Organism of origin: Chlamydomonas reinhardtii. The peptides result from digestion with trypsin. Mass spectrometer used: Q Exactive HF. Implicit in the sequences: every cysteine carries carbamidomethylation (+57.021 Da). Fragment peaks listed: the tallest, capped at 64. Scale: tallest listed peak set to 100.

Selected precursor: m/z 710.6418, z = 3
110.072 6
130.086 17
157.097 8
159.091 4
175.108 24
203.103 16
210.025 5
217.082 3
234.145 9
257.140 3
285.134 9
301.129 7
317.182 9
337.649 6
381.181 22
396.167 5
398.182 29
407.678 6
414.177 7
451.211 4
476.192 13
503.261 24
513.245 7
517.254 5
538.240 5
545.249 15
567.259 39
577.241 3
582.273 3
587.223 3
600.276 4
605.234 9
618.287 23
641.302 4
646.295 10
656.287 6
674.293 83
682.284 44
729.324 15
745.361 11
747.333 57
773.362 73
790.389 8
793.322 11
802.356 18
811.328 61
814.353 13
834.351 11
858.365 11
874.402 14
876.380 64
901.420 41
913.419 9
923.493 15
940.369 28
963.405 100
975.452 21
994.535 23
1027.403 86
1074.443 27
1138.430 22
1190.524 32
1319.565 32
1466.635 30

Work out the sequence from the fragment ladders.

Given a precursor m/z of 710.6418 and a charge of 3+, the neutral mass equals 2128.904 Da.

y ions: C-terminus first, starting mass water plus a proton (19.018):
y2 234.145: +215.127 = tentatively K + S, order unknown
y3 381.181: +147.036 = M(+15.99)
y4 567.259: +186.078 = W
y5 682.284: +115.025 = D
y6 811.328: +129.044 = E
y7 940.369: +129.041 = E
y8 1027.403: +87.034 = S
Between the last y ion and the whole peptide (MH+): 1102.51 = unidentified residues

The b series is read from the N-terminus and starts from a proton (1.007):
b2 203.103: +202.096 = tentatively A + M, or T + T, order unknown
b(n) 600.276: +397.173 = unidentified residues
b(n) 747.333: +147.057 = F
b(n) 876.380: +129.047 = E
b(n) 975.452: +99.072 = V
b(n) 1190.524: +215.072 = tentatively N + T, or Q + S, order unknown
b(n) 1319.565: +129.041 = E

Between the cleavages of b 975.452 and y 1027.403, by the precursor mass: 128.06 = Q

From these steps alone: <202.096><397.173>FEVQSEEDWM(+15.99)<215.127>.

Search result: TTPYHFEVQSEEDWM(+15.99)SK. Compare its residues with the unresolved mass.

202.096 Da is TT, whose residues add up to 202.095.
397.173 Da is PYH, whose residues add up to 397.175.
215.127 Da is SK, whose residues add up to 215.127.
The peptide's calculated mass is 2128.905 Da.

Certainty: confident
Fragment assignments: 234.145 y2 | 381.181 y3 | 567.259 y4 | 682.284 y5 | 811.328 y6 | 940.369 y7 | 1027.403 y8 | 834.351 y13^2 | 203.103 b2 | 600.276 b5 | 747.333 b6 | 876.380 b7 | 975.452 b8 | 1190.524 b10 | 1319.565 b11 | 130.086 y1-17 | 317.182 y3-64 | 503.261 y4-64 | 618.287 y5-64 | 793.322 y6-18 | 963.405 y8-64 | 1138.430 y9-17 | 1466.635 y12-64 | 802.356 y13-64^2 | 582.273 b5-18 | 729.324 b6-18 | 858.365 b7-18 | 175.108 a2 | 217.082 internal SE | 257.140 internal HF-28 | 285.134 internal HF | 301.129 internal YH | 396.167 internal HFE-18 | 398.182 internal PYH | 414.177 internal HFE | 513.245 internal HFEV | 545.249 internal PYHF | 577.241 internal YHFE | 674.293 internal PYHFE | 773.362 internal PYHFEV | 110.072 immonium H | 159.091 immonium W